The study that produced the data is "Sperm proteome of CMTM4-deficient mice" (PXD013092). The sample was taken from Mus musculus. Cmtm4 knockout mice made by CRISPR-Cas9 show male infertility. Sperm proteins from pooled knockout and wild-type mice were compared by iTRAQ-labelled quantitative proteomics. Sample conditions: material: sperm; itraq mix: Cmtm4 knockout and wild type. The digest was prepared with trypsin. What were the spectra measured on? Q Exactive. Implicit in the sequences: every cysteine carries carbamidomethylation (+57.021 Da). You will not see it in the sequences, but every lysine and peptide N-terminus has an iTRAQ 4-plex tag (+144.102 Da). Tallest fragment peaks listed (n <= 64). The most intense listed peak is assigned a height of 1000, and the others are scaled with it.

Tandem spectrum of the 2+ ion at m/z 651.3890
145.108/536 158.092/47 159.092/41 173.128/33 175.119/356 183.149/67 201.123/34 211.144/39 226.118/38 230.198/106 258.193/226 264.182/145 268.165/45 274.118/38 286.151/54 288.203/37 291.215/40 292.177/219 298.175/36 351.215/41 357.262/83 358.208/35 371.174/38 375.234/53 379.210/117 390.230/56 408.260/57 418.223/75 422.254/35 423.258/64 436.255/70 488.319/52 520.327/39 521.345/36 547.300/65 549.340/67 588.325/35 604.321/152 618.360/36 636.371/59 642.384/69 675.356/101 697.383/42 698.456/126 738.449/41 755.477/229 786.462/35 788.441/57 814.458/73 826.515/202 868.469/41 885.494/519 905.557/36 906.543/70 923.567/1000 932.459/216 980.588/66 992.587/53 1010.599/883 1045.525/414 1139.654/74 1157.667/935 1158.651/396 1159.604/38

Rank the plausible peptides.
FSPAGPILSIR
Estimated confidence: confident, 99%
Also possible: nothing close

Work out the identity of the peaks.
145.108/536[whole tag] 158.092/47[y1-NH3] 159.092/41[none] 173.128/33[internal LS-CO] 175.119/356[y1] 183.149/67[internal PI-CO] 201.123/34[internal LS] 211.144/39[internal PI] 226.118/38[internal PAG] 230.198/106[none] 258.193/226[none] 264.182/145[a1] 268.165/45[internal GPI] 274.118/38[none] 286.151/54[none] 288.203/37[y2] 291.215/40[none] 292.177/219[b1] 298.175/36[none] 351.215/41[a2] 357.262/83[none] 358.208/35[y3-NH3] 371.174/38[none] 375.234/53[y3] 379.210/117[b2] 390.230/56[none] 408.260/57[none] 418.223/75[none] 422.254/35[none] 423.258/64[none] 436.255/70[internal PAGPI] 488.319/52[y4] 520.327/39[none] 521.345/36[none] 547.300/65[b4] 549.340/67[internal PAGPIL] 588.325/35[none] 604.321/152[b5] 618.360/36[none] 636.371/59[none] 642.384/69[precursor-H2O²⁺] 675.356/101[none] 697.383/42[none] 698.456/126[y6] 738.449/41[y7-NH3] 755.477/229[y7] 786.462/35[a7] 788.441/57[none] 814.458/73[b7] 826.515/202[y8] 868.469/41[none] 885.494/519[none] 905.557/36[y9-H2O] 906.543/70[y9-NH3] 923.567/1000[y9] 932.459/216[none] 980.588/66[none] 992.587/53[y10-H2O] 1010.599/883[y10] 1045.525/414[none] 1139.654/74[none] 1157.667/935[none] 1158.651/396[none] 1159.604/38[none]

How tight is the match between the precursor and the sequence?
The error is +0.7 ppm relative to the theoretical m/z of 651.3885.

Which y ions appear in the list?
y1, y2, y3, y4, y6, y7, y8, y9 and y10.

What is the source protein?
Polyadenylate-binding protein 1 (Pabpc1, P29341), residues 31 to 41; it is shared, with other genes numbering 2.

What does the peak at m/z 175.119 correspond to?
m/z 175.119 is y1: the last residue (R), charge 1+.